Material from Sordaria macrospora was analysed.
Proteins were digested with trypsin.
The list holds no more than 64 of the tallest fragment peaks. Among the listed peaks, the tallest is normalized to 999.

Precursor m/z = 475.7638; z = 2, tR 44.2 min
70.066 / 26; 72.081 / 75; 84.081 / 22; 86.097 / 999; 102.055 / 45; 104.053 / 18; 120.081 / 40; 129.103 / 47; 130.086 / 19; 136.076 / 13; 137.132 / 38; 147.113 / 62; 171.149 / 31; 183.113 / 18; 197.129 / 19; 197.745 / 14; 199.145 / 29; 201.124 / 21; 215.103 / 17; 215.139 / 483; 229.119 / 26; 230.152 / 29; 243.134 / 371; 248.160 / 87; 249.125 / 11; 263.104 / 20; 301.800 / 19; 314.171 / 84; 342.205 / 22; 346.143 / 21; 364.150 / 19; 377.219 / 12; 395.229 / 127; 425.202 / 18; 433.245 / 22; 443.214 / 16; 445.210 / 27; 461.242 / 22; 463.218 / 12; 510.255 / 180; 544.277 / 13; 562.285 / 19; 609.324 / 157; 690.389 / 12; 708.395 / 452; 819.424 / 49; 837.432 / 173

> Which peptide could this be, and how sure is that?
IEVVDFTK (very high)

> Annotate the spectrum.
72.081 = imm(V), 84.081 = imm(K-NH3), 86.097 = imm(L/I), 102.055 = imm(E), 120.081 = imm(F), 129.103 = y1-H2O, 130.086 = y1-NH3, 147.113 = y1, 171.149 = internal VV-CO, 199.145 = internal VV, 201.124 = internal EV-CO, 215.103 = internal VD, 215.139 = a2, 229.119 = internal EV, 230.152 = y2-H2O, 243.134 = b2, 248.160 = y2, 249.125 = internal FT, 263.104 = internal DF, 314.171 = internal VVD, 342.205 = b3, 364.150 = internal DFT, 377.219 = y3-H2O, 395.229 = y3, 443.214 = internal EVVD, 461.242 = internal VVDF, 463.218 = internal VDFT, 510.255 = y4, 609.324 = y5, 708.395 = y6, 819.424 = y7-H2O, 837.432 = y7

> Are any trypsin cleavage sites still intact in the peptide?
No missed cleavages.

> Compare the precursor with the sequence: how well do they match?
Using the theoretical m/z of 475.7633, one obtains an error of +1.0 ppm.

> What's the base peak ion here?
The ion at m/z 86.097 is imm(L/I), corresponding to the immonium ion of leucine or isoleucine.